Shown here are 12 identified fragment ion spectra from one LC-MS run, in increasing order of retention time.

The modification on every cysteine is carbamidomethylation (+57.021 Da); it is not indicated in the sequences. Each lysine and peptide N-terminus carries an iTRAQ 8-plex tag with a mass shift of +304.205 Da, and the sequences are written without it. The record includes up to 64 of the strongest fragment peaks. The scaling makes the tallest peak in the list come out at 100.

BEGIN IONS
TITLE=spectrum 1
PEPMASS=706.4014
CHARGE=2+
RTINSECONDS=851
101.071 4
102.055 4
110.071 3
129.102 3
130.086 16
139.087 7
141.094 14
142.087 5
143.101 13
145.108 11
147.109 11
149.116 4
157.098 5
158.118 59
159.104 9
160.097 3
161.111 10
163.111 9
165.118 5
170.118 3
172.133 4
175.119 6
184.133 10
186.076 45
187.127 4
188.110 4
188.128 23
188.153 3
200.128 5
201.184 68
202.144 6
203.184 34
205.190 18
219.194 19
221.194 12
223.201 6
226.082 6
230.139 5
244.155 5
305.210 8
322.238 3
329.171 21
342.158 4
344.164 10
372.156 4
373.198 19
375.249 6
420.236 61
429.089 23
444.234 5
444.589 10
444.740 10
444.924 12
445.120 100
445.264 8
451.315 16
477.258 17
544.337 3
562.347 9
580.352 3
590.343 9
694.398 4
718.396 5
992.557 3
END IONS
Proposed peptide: DGLQNEK
Posterior probability: 0.90
Other contenders: none found
Molecular formula: C46[13C]14H102N16[15N]2O20 | Calculated mass: 1410.7928 Da | Precursor error: -3.2 ppm
What each peak is: immonium Q (101.071), immonium E (102.055), tag ion (305.210), b(1) (420.236), y(1) (451.315), b(2) (477.258), a(3) (562.347), y(2) (580.352), b(3) (590.343), y(3) (694.398), b(4) (718.396), y(6) (992.557)

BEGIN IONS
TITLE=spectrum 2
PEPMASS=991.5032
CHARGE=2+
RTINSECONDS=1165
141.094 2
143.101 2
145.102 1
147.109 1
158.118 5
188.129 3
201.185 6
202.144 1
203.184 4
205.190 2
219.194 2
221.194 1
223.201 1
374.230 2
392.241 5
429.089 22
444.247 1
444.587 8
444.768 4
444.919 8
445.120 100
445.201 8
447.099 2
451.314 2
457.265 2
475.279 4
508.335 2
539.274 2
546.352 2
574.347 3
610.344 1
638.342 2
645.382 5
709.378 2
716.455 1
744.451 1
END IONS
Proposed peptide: SM[Oxidation]VAVM[Oxidation]DSDTTGK
Posterior probability: 0.90
Other contenders: none found
Molecular formula: C67[13C]14H140N20[15N]2O30S2 | Calculated mass: 1980.9958 Da | Precursor error: -2.0 ppm
What each peak is: b(1) (392.241), y(1) (451.314), b(2)-CH4SO (475.279), y(2) (508.335), b(2) (539.274), b(3)-CH4SO (574.347), a(3) (610.344), b(3) (638.342), b(4)-CH4SO (645.382), b(4) (709.378), b(5)-CH4SO (744.451)

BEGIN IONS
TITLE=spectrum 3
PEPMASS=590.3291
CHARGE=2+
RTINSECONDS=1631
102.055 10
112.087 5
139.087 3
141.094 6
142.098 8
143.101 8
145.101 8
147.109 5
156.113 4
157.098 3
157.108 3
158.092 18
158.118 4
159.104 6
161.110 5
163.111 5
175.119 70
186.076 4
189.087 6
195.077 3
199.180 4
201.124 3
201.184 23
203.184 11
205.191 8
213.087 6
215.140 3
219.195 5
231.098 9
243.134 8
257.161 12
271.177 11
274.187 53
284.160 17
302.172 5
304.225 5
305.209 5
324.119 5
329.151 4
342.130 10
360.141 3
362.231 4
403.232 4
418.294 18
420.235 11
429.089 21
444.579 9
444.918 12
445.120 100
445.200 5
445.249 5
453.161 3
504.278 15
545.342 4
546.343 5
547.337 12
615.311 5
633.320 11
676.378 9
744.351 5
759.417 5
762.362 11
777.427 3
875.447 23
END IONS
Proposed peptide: LEETEVR
Posterior probability: 0.99
Other contenders: none found
Molecular formula: C43[13C]7H86N13[15N]O18 | Calculated mass: 1178.6450 Da | Precursor error: -1.1 ppm
What each peak is: immonium E (102.055), immonium R-NH3 (112.087), y(1)-H2O (157.108), y(1)-NH3 (158.092), y(1) (175.119), y(2)-NH3 (257.161), y(2) (274.187), tag ion (305.209), internal EET-H2O (342.130), internal EET (360.141), y(3) (403.232), b(1) (418.294), y(4) (504.278), b(2) (547.337), y(5)-H2O (615.311), y(5) (633.320), b(3) (676.378), y(6)-H2O (744.351), b(4)-H2O (759.417), y(6) (762.362), b(4) (777.427)

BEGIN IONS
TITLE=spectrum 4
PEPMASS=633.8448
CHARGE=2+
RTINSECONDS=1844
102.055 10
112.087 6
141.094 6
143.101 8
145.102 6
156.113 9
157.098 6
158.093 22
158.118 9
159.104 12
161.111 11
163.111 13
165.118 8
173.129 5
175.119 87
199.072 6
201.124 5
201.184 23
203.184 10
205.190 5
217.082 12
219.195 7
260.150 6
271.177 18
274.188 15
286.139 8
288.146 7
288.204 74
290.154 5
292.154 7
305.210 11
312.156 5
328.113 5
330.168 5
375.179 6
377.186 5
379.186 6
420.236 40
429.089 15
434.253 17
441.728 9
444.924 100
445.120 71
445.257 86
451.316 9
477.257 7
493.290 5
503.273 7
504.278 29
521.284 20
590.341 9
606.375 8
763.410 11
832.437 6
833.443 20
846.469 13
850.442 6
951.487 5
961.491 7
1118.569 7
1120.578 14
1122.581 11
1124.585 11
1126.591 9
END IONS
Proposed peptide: ESIESEIR
Posterior probability: 0.99
Other contenders: none found
Molecular formula: C46[13C]7H91N14[15N]O20 | Calculated mass: 1265.6770 Da | Precursor error: -1.5 ppm
What each peak is: immonium E (102.055), immonium R-NH3 (112.087), y(1)-NH3 (158.093), y(1) (175.119), y(2)-NH3 (271.177), y(2) (288.204), tag ion (305.210), internal SIE-H2O (312.156), internal SIE (330.168), b(1) (434.253), a(2) (493.290), b(2)-H2O (503.273), y(4) (504.278), b(2) (521.284), a(3) (606.375), b(4) (763.410), b(5)-H2O (832.437), y(7) (833.443), b(5) (850.442), b(6)-H2O (961.491)

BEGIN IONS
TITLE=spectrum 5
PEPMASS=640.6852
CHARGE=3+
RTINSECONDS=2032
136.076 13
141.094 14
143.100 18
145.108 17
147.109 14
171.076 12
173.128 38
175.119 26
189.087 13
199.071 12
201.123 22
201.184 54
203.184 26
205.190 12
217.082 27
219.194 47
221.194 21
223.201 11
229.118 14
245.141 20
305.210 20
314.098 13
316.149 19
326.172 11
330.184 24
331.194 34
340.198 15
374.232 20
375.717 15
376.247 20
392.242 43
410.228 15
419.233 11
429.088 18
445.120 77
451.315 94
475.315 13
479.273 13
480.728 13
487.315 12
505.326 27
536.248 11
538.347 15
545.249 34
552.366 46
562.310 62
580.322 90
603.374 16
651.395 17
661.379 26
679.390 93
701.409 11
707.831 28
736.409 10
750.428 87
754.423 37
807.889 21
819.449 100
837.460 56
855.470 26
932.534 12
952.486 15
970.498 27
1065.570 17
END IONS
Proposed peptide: SSTVASLDTDSTK
Posterior probability: 0.99
Other contenders: none found
Molecular formula: C66[13C]14H138N20[15N]2O31 | Calculated mass: 1919.0309 Da | Precursor error: +1.5 ppm
What each peak is: internal ST-H2O (171.076), internal TV-CO (173.128), internal ST (189.087), internal DT-H2O (199.071), internal TV (201.123), internal DT (217.082), internal LD (229.118), tag ion (305.210), internal SLD (316.149), b(1) (392.242), y(5)-H2O^2+ (419.233), y(1) (451.315), b(2) (479.273), y(2) (552.366), b(3)-H2O (562.310), b(3) (580.322), a(4) (651.395), b(4)-H2O (661.379), b(4) (679.390), y(4)-H2O (736.409), b(5) (750.428), y(4) (754.423), b(6)-H2O (819.449), b(6) (837.460), y(5) (855.470), b(7)-H2O (932.534), y(6)-H2O (952.486), y(6) (970.498), b(8) (1065.570)

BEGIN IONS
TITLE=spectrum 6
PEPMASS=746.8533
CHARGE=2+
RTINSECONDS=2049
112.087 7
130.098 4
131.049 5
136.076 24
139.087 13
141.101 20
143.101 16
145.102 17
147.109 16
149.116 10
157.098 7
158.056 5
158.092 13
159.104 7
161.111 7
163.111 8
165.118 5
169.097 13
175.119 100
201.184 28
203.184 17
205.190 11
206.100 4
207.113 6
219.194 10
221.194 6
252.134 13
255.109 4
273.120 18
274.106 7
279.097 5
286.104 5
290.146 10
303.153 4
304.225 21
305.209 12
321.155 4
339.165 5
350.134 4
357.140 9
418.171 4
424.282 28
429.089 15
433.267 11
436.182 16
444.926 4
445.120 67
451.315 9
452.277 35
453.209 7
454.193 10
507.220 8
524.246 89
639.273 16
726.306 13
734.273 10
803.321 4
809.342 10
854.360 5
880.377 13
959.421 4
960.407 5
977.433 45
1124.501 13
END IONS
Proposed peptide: FPAM[Oxidation]SDAYDR
Posterior probability: 0.99
Other contenders: none found
Molecular formula: C58[13C]7H97N16[15N]O21S | Calculated mass: 1491.6971 Da | Precursor error: -3.4 ppm
What each peak is: immonium R-NH3 (112.087), immonium Y (136.076), y(1)-NH3 (158.092), y(1) (175.119), y(2)-NH3 (273.120), internal SDA (274.106), y(2) (290.146), tag ion (305.209), internal DAY (350.134), a(1) (424.282), y(3)-NH3 (436.182), b(1) (452.277), y(3) (453.209), y(4)-NH3 (507.220), y(4) (524.246), y(5) (639.273), y(6) (726.306), y(7)-CH4SO (809.342), y(8)-CH4SO (880.377), y(9)-CH4SO (977.433)

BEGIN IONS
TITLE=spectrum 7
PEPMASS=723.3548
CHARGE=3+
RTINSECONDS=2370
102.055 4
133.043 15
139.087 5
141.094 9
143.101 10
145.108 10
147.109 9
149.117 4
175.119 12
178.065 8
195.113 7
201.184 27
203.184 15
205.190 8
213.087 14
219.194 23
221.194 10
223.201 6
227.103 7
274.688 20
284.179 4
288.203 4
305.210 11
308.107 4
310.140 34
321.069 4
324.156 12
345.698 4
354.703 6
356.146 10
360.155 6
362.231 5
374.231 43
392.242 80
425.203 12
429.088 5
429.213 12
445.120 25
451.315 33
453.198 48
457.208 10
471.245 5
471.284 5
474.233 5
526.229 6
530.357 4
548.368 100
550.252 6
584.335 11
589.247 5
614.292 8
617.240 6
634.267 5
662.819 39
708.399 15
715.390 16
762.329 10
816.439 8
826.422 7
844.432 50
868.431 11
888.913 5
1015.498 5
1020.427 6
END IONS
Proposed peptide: SPPEEPPDFCCPK
Posterior probability: 0.99
Other contenders: none found
Molecular formula: C81[13C]14H146N22[15N]2O29S2 | Calculated mass: 2167.0539 Da | Precursor error: -5.2 ppm
What each peak is: immonium E (102.055), immonium C(cam) (133.043), internal PP (195.113), internal PD (213.087), internal PE (227.103), y(2)^2+ (274.688), tag ion (305.210), internal FC (308.107), internal PPD (310.140), internal CC (321.069), internal PPE (324.156), y(3)^2+ (354.703), internal PEE (356.146), internal PDF (360.155), b(1) (392.242), y(1) (451.315), internal PPEE (453.198), internal PPDF (457.208), b(2)-H2O (471.284), y(2)-H2O (530.357), y(2) (548.368), internal PPEEP (550.252), y(7)^2+ (614.292), internal PPDFC (617.240), y(8)^2+ (662.819), y(3) (708.399), b(4) (715.390), a(5) (816.439), b(5)-H2O (826.422), b(5) (844.432), y(4) (868.431), y(12)^2+ (888.913), y(5) (1015.498)

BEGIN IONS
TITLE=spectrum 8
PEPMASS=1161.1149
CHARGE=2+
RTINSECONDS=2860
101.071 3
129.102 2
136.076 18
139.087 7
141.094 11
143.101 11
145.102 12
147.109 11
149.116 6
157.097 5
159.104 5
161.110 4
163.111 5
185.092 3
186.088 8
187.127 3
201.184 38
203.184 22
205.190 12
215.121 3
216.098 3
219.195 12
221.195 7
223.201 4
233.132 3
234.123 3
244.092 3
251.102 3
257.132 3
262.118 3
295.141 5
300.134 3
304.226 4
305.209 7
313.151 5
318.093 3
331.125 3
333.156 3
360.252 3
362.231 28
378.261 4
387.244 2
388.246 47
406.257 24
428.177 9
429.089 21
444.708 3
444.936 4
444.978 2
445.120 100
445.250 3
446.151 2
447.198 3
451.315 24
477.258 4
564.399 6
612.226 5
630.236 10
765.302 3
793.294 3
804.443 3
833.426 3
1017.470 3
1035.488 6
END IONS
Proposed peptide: TPSQDSDYINANFIK
Posterior probability: 0.90
Other contenders: none found
Molecular formula: C89[13C]14H161N25[15N]2O33 | Calculated mass: 2320.2160 Da | Precursor error: -0.3 ppm
What each peak is: immonium Q (101.071), immonium Y (136.076), tag ion (305.209), a(1) (378.261), b(1) (406.257), y(1) (451.315), y(2) (564.399), b(5) (833.426), b(7)-H2O (1017.470), b(7) (1035.488)

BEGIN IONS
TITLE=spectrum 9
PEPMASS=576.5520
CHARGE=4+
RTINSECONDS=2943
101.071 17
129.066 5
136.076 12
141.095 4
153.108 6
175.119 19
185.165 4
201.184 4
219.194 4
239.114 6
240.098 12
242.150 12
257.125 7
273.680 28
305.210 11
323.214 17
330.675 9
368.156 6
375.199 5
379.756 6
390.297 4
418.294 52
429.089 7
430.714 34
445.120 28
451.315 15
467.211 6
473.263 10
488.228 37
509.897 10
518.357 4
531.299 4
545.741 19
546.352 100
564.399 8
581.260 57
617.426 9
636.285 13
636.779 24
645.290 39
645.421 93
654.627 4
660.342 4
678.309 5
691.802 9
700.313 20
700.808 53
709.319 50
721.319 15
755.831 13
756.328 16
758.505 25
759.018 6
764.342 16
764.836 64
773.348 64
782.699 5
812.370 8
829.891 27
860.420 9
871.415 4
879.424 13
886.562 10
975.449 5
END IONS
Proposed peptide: IQVLQQQADDAEERAER
Posterior probability: 0.99
Other contenders: none found
Molecular formula: C88[13C]7H159N30[15N]O35 | Calculated mass: 2302.1820 Da | Precursor error: -1.3 ppm
What each peak is: immonium Q (101.071), y(1) (175.119), internal LQ (242.150), internal QQ (257.125), tag ion (305.210), y(5)^2+ (330.675), y(3) (375.199), b(1) (418.294), y(7)^2+ (430.714), y(8)^2+ (488.228), a(2) (518.357), y(4) (531.299), y(9)^2+ (545.741), b(2) (546.352), y(10)^2+ (581.260), a(3) (617.426), y(11)-H2O^2+ (636.285), y(11)-NH3^2+ (636.779), y(11)^2+ (645.290), b(3) (645.421), y(5) (660.342), y(12)-H2O^2+ (700.313), y(12)-NH3^2+ (700.808), y(12)^2+ (709.319), b(4) (758.505), y(13)-H2O^2+ (764.342), y(13)-NH3^2+ (764.836), y(13)^2+ (773.348), y(14)^2+ (829.891), y(7) (860.420), y(15)^2+ (879.424), b(5) (886.562), y(8) (975.449)

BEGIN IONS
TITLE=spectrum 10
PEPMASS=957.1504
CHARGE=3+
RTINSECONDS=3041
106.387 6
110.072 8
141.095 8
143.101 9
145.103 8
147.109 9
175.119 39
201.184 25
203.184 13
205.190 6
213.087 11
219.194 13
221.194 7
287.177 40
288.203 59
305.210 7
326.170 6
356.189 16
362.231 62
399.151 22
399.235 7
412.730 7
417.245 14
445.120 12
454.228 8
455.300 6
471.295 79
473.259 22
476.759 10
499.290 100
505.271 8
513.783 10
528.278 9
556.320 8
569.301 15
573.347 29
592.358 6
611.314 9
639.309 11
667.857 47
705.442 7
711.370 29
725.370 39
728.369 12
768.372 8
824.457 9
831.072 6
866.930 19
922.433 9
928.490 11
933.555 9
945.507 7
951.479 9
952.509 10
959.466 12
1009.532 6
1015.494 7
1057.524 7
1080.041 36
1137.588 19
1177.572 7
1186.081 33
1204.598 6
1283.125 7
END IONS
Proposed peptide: GHPDLQGQPADDIFESIGDRELR
Posterior probability: 0.99
Other contenders: none found
Molecular formula: C116[13C]7H193N36[15N]O42 | Calculated mass: 2868.4309 Da | Precursor error: -0.5 ppm
What each peak is: immonium H (110.072), y(1) (175.119), internal PD (213.087), y(4)^2+ (287.177), y(2) (288.203), tag ion (305.210), internal PDL (326.170), b(4)^2+ (356.189), b(1) (362.231), internal PADD (399.151), y(3)-H2O (399.235), b(5)^2+ (412.730), y(3) (417.245), internal PDLQ (454.228), a(2) (471.295), y(8)^2+ (473.259), b(6)^2+ (476.759), b(2) (499.290), b(7)^2+ (505.271), y(4)-NH3 (556.320), b(8)^2+ (569.301), y(4) (573.347), y(10)^2+ (611.314), internal PDLQGQ (639.309), y(11)^2+ (667.857), b(4) (711.370), y(12)^2+ (725.370), y(6)-NH3 (728.369), b(12)^2+ (768.372), b(5) (824.457), y(15)^2+ (866.930), y(16)-NH3^2+ (922.433), y(8)-NH3 (928.490), y(8) (945.507), parent-NH3^3+ (951.479), b(6) (952.509), y(17)^2+ (959.466), b(7) (1009.532), y(9)-NH3 (1057.524), y(19)^2+ (1080.041), b(8) (1137.588), y(21)-NH3^2+ (1177.572), y(21)^2+ (1186.081), y(10)-NH3 (1204.598), b(21)-NH3^2+ (1283.125)

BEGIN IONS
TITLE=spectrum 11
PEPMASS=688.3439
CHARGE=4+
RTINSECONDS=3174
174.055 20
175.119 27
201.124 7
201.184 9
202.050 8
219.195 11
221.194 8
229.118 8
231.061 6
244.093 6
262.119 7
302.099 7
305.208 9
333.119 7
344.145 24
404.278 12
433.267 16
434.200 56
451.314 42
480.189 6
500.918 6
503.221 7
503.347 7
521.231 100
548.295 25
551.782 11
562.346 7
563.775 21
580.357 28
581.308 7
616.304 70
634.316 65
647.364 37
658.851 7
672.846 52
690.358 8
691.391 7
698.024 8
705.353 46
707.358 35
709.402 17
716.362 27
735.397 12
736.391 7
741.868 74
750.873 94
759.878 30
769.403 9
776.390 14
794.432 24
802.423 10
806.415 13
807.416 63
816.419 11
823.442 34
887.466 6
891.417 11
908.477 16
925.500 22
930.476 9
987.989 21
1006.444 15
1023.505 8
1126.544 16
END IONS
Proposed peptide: VVSCHSQELSSILDDAALSGSDR
Posterior probability: 0.99
Other contenders: none found
Molecular formula: C106[13C]7H188N33[15N]O43S | Calculated mass: 2749.3495 Da | Precursor error: -1.1 ppm
What each peak is: y(1) (175.119), internal LS (201.124), internal LD (229.118), internal DD (231.061), internal DDA (302.099), tag ion (305.208), internal LDD (344.145), b(1) (404.278), y(4) (434.200), y(5)-H2O (503.221), b(2) (503.347), y(5) (521.231), b(7)^2+ (551.782), b(8)^2+ (616.304), y(6) (634.316), b(9)^2+ (672.846), y(7) (705.353), b(10)-H2O^2+ (707.358), b(10)^2+ (716.362), b(11)-H2O^2+ (750.873), b(11)^2+ (759.878), y(8) (776.390), b(12)-H2O^2+ (807.416), b(12)^2+ (816.419), b(5) (887.466), y(9) (891.417), b(14)^2+ (930.476), b(15)^2+ (987.989), y(10) (1006.444), b(16)^2+ (1023.505)

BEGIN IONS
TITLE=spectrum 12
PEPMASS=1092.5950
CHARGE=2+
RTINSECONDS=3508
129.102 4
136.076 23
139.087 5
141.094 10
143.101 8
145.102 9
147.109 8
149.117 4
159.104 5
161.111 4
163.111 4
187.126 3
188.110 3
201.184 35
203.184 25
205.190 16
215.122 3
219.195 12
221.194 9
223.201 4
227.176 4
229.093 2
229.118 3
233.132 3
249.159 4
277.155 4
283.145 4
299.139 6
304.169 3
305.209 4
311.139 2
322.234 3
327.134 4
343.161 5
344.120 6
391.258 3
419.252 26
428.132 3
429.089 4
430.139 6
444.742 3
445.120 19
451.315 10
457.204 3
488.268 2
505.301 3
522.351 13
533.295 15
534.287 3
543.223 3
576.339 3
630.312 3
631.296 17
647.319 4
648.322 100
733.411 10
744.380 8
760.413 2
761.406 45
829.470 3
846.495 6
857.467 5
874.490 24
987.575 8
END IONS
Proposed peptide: NNDLILYYFSDAK
Posterior probability: 0.99
Other contenders: none found
Molecular formula: C87[13C]14H154N22[15N]2O29 | Calculated mass: 2183.1724 Da | Precursor error: +1.4 ppm
What each peak is: immonium Y (136.076), internal LI (227.176), internal DL (229.118), internal LY-CO (249.159), internal LY (277.155), internal YF-CO (283.145), internal YY-CO (299.139), tag ion (305.209), internal YF (311.139), internal YY (327.134), internal NDL (343.161), a(1) (391.258), b(1) (419.252), y(1) (451.315), a(2) (505.301), y(2) (522.351), b(2) (533.295), b(3)-H2O (630.312), b(3)-NH3 (631.296), b(3) (648.322), a(4) (733.411), b(4)-NH3 (744.380), y(10)-NH3^2+ (760.413), b(4) (761.406), a(5) (846.495), b(5)-NH3 (857.467), b(5) (874.490), b(6) (987.575)

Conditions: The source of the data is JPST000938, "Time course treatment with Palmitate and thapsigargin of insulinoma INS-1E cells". The sample analysed here came from Rattus rattus. Sample details: material: INS-1E insulinoma cells; strain: INS-1E. Enzyme used for proteolysis: trypsin. Peptides were fragmented with HCD and the spectra were recorded on LTQ Orbitrap Velos.